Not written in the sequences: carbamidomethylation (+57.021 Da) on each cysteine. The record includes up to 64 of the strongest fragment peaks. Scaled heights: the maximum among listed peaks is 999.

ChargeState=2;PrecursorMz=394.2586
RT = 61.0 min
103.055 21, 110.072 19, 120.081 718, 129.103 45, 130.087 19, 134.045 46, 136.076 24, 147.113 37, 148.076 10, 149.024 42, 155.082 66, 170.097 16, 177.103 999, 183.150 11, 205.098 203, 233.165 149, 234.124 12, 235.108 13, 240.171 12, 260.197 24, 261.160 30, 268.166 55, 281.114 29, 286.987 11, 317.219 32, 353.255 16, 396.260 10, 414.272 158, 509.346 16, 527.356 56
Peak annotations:
147.11: y1
260.20: y2
317.22: y3
414.27: y4
527.36: y5
261.16: b2
129.10: y1-18
130.09: y1-17
396.26: y4-18
233.17: a2
155.08: PG internal
268.17: IPG internal
120.08: imm F
Candidate peptides:
* FIIPGLK	99%
Molecular formula: C40H66N8O8 | Calculated monoisotopic mass: 786.5004 Da | From protein: Apolipoprotein B (APOB, A0A3Q2HRX3) | Location: 3722-3728 | Organism: Equus caballus | Neutral mass: 786.503 Da

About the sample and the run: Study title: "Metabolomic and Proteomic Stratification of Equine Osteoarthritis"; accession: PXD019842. The sample under study is from Equus caballus. Experimental condition: material: synovial fluid; extract: ProteoMiner depleted. The peptides come from proteins digested with trypsin. Instrument of acquisition: Q Exactive.